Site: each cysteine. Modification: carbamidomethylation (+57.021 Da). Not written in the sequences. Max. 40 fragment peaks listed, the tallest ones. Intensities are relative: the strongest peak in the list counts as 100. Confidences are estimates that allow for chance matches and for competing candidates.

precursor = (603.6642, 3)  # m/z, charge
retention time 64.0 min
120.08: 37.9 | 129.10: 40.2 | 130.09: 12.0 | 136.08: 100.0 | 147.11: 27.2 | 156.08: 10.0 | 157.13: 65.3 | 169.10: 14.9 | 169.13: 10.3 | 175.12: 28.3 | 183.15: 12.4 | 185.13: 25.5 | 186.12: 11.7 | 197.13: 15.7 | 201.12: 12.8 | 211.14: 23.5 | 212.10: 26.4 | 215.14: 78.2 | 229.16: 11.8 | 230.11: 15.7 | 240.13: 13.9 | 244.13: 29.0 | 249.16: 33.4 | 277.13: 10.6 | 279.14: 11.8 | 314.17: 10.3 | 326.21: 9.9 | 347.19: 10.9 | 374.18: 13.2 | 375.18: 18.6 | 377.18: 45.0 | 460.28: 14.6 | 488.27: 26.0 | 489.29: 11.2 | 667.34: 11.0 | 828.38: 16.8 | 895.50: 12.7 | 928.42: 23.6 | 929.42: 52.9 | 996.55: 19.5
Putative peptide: AIELEGTVTGEHGVGLVK - 90%
PTMs: none
Molecular formula: C79H133N21O27
Error: +1.5 ppm
Explained intensity: 23%
Protein match: D-lactate ferricytochrome c oxidoreductase (DLD1_2, A0ABP0BXM6)
Observed mass: 1807.971 Da
Stretches of unproven order: A1-I2, L4-V8, G10-V17
Fragment matches:
ion	m/z
y1-H2O+	129.10
y1-NH3+	130.09
y1+	147.11
a2+	157.13
b2+	185.13
y2-NH3+	229.16
b3+	314.17
y9+	895.50
y10+	996.55

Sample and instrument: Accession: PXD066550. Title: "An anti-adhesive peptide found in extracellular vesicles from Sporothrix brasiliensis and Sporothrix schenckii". Sample: Sporothrix sp. The protease used was trypsin. The instrument was Orbitrap Exploris 480, and the fragmentation method was HCD.